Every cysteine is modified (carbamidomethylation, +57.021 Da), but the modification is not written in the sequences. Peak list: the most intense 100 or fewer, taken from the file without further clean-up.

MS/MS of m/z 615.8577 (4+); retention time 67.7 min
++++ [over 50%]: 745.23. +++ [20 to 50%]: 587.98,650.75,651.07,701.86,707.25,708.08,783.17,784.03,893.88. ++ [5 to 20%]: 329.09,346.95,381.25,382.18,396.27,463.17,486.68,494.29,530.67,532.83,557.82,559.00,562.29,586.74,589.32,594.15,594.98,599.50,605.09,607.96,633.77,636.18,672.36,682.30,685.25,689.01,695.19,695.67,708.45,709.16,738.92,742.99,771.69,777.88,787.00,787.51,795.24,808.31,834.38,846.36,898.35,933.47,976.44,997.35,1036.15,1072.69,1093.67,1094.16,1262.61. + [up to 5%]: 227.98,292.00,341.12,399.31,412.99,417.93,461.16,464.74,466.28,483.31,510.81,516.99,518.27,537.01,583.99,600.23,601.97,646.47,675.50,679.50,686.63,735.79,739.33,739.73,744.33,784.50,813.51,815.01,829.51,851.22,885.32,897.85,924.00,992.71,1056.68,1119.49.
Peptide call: unidentified
Neutral mass: 2459.402 Da

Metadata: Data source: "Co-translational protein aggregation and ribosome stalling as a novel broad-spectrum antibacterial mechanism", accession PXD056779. The biological material was derived from Escherichia coli. Sample details: material: cells. Digest: trypsin. Analysis was carried out on LTQ Orbitrap Elite. Fragment masses are of low resolution, good to about 0.5 m/z.